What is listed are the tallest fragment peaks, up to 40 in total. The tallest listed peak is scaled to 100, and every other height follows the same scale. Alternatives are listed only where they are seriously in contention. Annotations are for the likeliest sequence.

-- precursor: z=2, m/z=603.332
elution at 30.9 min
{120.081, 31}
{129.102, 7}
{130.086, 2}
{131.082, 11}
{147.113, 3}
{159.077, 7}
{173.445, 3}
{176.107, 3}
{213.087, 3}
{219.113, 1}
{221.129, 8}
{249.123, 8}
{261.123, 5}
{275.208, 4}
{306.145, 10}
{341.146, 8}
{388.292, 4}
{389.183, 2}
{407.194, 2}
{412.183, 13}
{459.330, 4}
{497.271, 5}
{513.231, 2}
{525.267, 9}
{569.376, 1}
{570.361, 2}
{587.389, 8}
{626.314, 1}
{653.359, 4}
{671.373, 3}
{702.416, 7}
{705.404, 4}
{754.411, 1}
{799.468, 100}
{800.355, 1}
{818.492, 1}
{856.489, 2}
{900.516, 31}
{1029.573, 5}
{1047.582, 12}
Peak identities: 120.081 imm(F), 129.102 y1-H2O, 130.086 y1-NH3, 131.082 a2, 147.113 y1, 159.077 b2, 213.087 internal PD, 219.113 internal AF, 221.129 internal FT-CO, 249.123 internal FT, 275.208 y2, 306.145 b3, 341.146 internal PDQ, 388.292 y3, 389.183 b4-H2O, 407.194 b4, 412.183 internal PDQA, 459.330 y4, 525.267 internal PDQAL, 570.361 y5-NH3, 587.389 y5, 653.359 internal PDQALK, 702.416 y6, 799.468 y7, 800.355 b8-H2O, 900.516 y8, 1029.573 y9-H2O, 1047.582 y9
Candidate peptides: {"SAFTPDQALKK": "secure"}
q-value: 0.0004

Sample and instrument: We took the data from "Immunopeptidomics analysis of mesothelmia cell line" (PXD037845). The sample was obtained from Homo sapiens. Take into account that no protease digestion was applied to these peptides. Data acquired on Orbitrap Fusion.